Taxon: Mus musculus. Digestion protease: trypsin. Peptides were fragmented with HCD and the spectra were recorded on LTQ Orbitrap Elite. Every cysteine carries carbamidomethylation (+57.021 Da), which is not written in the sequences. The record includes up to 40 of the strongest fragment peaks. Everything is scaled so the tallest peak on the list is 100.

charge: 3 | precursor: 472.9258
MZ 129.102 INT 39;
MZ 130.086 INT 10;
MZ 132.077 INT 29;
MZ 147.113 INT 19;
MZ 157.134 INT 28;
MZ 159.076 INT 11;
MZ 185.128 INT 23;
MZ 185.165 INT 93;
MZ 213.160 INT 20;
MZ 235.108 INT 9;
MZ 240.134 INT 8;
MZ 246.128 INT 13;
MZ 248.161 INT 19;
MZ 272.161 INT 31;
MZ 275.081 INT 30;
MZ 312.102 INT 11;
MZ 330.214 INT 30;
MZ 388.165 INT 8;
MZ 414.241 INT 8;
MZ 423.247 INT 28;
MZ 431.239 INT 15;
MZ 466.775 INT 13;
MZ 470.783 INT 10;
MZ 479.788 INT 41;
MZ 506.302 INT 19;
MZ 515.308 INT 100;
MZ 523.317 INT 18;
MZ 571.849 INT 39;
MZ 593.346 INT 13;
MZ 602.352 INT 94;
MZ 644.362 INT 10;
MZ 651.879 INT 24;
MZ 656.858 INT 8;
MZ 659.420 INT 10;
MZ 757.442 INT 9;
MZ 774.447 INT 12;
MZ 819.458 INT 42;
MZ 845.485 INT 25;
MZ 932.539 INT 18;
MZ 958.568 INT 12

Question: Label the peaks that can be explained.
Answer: 515.308: y9(2+); 479.788: y8(2+); 571.849: y10(2+); 129.102: y1-H2O; 330.214: y5(2+); 275.081: b2; 423.247: y7(2+); 157.134: int LA-CO; 845.485: y7; 185.128: int LA; 506.302: y9-H2O(2+); 147.113: y1; 774.447: y6; 958.568: y8; 470.783: y8-H2O(2+); 130.086: y1-NH3; 659.420: y5; 388.165: b3; 414.241: y7-H2O(2+)

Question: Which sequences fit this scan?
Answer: NCLALADDRKLK 0.99

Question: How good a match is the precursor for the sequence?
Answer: Referenced to the computed m/z of 472.9258, the error is +0.1 ppm.

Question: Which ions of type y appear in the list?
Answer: y1, y5, y6, y7, y8, y9 and y10.